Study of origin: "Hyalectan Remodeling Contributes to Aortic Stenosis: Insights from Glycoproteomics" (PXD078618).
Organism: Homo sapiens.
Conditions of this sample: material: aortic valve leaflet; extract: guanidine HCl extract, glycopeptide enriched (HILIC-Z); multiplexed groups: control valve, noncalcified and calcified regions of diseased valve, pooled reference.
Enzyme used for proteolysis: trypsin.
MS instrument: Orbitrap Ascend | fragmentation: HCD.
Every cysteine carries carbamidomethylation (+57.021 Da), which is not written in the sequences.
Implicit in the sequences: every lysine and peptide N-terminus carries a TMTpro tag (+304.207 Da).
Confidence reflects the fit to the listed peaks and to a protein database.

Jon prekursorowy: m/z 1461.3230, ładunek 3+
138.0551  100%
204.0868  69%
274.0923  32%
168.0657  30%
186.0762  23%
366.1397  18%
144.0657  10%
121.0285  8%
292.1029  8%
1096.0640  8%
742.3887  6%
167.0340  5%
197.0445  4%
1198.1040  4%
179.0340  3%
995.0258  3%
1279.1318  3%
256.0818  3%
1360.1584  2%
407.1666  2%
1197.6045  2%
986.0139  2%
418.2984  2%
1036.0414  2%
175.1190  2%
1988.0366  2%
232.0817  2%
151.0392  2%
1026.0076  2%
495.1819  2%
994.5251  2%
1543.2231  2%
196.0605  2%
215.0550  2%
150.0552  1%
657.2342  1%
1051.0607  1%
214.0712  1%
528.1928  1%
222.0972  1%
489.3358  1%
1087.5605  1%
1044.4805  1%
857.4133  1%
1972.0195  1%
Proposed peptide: LANLTQGEDQYYLR carrying about 2394 Da of N-glycan of unsettled composition
Est. probability: 90%
Could also be: none close
Measured neutral mass: 4380.947 Da
Peaks accounted for: 138.0551 HexNAc fragment, 144.0657 HexNAc fragment, 168.0657 HexNAc-2H2O, 175.1190 y1+, 186.0762 HexNAc-H2O, 204.0868 HexNAc, 366.1397 HexHexNAc, 418.2984 b1+, 489.3358 b2+, 528.1928 Hex2HexNAc, 742.3887 y5+, 857.4133 y6+, 994.5251 Y0++, 995.0258 Y0++ isotope, 1096.0640 Y1++, 1197.6045 Y2++, 1198.1040 Y2++ isotope, 1988.0366 Y0+